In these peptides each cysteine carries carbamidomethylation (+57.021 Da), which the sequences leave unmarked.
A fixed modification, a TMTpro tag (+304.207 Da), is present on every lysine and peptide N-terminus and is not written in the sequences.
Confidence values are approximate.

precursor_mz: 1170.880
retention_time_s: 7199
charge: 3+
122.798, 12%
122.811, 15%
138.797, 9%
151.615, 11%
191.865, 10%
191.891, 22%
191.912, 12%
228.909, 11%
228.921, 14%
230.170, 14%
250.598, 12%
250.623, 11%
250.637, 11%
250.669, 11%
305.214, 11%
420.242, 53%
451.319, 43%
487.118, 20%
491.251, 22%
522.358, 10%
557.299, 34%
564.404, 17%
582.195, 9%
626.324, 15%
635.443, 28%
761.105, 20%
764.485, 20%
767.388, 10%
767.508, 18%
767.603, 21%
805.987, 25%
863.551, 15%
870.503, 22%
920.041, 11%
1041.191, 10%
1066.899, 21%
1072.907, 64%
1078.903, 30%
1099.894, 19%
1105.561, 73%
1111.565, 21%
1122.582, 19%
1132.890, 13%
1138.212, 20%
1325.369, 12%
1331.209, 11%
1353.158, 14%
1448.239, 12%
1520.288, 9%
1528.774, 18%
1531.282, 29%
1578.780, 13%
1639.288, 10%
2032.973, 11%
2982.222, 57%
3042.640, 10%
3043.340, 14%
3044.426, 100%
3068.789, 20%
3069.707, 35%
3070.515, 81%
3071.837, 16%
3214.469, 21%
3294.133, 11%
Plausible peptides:
1) DHS(ph)S(ph)QS(ph)EEEVVEGEKEVEALK [0.95]
Calculated mass: 3509.6075 Da | Explained intensity: 23% | Cleavages seen: 10 of 20 | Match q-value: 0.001 | Protein match: BCL2/adenovirus E1B 19 kDa protein-interacting protein 3-like (Bnip3l, Q9Z2F7) | Position in protein: 114-134 | Taxon: Mus musculus | Order not shown by the fragments: S3-V10, G13-E16
Peak identities:
451.319,y(1)+ +K
564.404,y(2)+ +L
635.443,y(3)+ +A
764.485,y(4)+ +E
863.551,y(5)+ +V
805.987,y(9)++
870.503,y(10)++ +E
920.041,y(11)++ +V
420.242,b(1)+ +D
557.299,b(2)+ +H
626.324,b(3)-H3PO4+
1138.212,precursor-H3PO4+++
305.214,tag ion

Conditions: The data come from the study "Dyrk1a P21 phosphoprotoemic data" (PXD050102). Organism(s): Mus musculus. The sample: material: whole brain; time: postnatal day 21; extract: phosphopeptide immunoaffinity enrichment. Proteolytic enzyme: trypsin. Spectra were recorded on Orbitrap Fusion using HCD fragmentation.